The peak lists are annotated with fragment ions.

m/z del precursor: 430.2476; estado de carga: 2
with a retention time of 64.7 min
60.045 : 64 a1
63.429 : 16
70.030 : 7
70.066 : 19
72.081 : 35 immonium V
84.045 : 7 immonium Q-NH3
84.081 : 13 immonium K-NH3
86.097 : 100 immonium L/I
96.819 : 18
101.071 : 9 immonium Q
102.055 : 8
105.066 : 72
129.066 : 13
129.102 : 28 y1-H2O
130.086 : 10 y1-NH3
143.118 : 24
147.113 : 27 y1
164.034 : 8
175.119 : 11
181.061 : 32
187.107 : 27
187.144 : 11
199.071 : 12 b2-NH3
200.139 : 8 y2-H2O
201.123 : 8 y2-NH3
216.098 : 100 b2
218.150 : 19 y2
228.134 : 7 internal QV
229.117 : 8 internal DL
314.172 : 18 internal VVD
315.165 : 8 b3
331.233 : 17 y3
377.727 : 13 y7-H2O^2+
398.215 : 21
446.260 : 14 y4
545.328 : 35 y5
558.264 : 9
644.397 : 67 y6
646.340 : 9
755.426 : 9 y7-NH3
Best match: SQVVDLAK (99%)
Modified residues: none
Formula: C37H66N10O13
Neutral mass: 858.481 Da

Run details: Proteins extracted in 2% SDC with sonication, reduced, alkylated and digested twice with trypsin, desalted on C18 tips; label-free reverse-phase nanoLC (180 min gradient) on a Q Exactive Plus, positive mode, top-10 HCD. Digested with trypsin. The fragments were produced by HCD.